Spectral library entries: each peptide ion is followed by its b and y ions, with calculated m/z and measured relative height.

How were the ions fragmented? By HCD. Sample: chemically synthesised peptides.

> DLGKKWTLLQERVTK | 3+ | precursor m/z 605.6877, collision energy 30
147.113 76 y1
229.118 41 b2
248.160 12 y2
286.140 5 b3
380.719 9 y6^2
415.232 4 b7^2
437.261 21 y7^2
493.803 10 y8^2
503.330 11 y4
542.330 12 b5
544.327 7 y9^2
592.345 7 b10^2
632.373 37 y5
637.367 29 y10^2
701.414 53 y11^2
728.409 10 b6
734.917 13 b12^2
760.431 88 y6
765.462 15 y12^2
784.451 13 b13^2
793.972 100 y13^2
834.975 24 b14^2
873.515 54 y7
942.541 13 b8
986.599 9 y8
1087.647 7 y9
1273.726 6 y10

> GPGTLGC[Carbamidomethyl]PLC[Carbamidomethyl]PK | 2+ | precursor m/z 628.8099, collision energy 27
147.113 2 y1
155.081 14 b2
212.103 11 b3
244.166 33 y2
313.151 19 b4
387.685 1 y6^2
404.196 15 y3
426.235 15 b5
472.738 1 y8^2
483.256 3 b6
517.280 1 y4
523.262 2 y9^2
551.773 1 y10^2
600.299 19 y11^2
614.333 43 y5
643.287 5 b7
774.364 18 y6
831.385 100 y7
853.424 3 b9
944.469 51 y8
1013.454 10 b10
1045.517 10 y9
1102.538 23 y10

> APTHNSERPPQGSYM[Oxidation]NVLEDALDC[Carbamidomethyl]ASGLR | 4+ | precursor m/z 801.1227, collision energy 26
169.097 6 b2
175.119 22 y1
288.203 7 y2
332.166 6 y6^2
345.224 22 y3
432.257 34 y4
446.221 10 y8^2
503.294 18 y5
539.253 3 y10^2
557.251 28 b15^3
595.265 28 b16^3
603.775 4 y11^2
608.297 9 b11^2
628.288 62 b17^3
636.808 4 b12^2
660.317 5 y12^2
663.324 43 y6
665.983 11 b18^3
680.324 9 b13^2
708.997 4 b19^3
709.851 4 y13^2
747.339 13 b20^3
761.855 20 b14^2
778.351 100 y7
835.373 37 b15^2
891.435 58 y8
892.394 93 b16^2
894.415 5 y24^3
941.929 84 b17^2
962.472 24 y9
998.471 26 b18^2
1077.499 34 y10
1120.505 15 b20^2
1156.024 19 b21^2
1206.542 29 y11
1319.626 22 y12

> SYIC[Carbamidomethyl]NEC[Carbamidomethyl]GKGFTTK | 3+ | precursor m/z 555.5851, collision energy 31
147.113 11 y1
248.160 11 y2
251.103 46 b2
277.153 1 y5^2
341.200 1 y6^2
349.208 8 y3
364.187 3 b3
369.711 1 y7^2
449.726 4 y8^2
496.277 2 y4
514.247 3 y9^2
553.298 14 y5
571.269 23 y10^2
651.284 100 y11^2
681.393 2 y6
707.826 68 y12^2
738.414 8 y7
789.358 2 y13^2
898.445 9 y8
1027.488 5 y9
1141.531 9 y10
1301.561 1 y11

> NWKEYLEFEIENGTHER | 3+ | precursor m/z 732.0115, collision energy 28
175.119 13 y1
221.114 2 y3^2
300.148 6 y5^2
301.130 28 b2
304.162 12 y2
357.170 14 y6^2
417.711 2 b6^2
421.691 12 y7^2
429.224 5 b3
441.220 12 y3
478.233 30 y8^2
482.232 13 b7^2
542.268 16 y4
542.755 11 y9^2
555.766 15 b8^2
558.267 12 b4
599.290 38 y5
616.289 20 y10^2
620.288 23 b9^2
676.830 5 b10^2
680.810 15 y11^2
713.333 72 y6
721.330 15 b5
737.352 12 y12^2
798.372 2 b12^2
818.884 22 y13^2
834.414 17 b6
842.375 100 y7
883.405 38 y14^2
947.453 86 y15^2
955.459 50 y8
963.457 36 b7
1010.458 5 b16^2
1084.502 24 y9
1110.526 14 b8
1231.570 13 y10
1239.568 33 b9
1352.652 3 b10
1360.613 4 y11

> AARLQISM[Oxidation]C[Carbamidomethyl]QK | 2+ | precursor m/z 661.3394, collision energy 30
147.113 74 y1
275.171 48 y2
435.202 29 y3
540.325 52 b5
653.409 100 b6
669.269 81 y5
740.441 29 b7
887.477 84 b8
1047.507 25 b9
1175.566 48 b10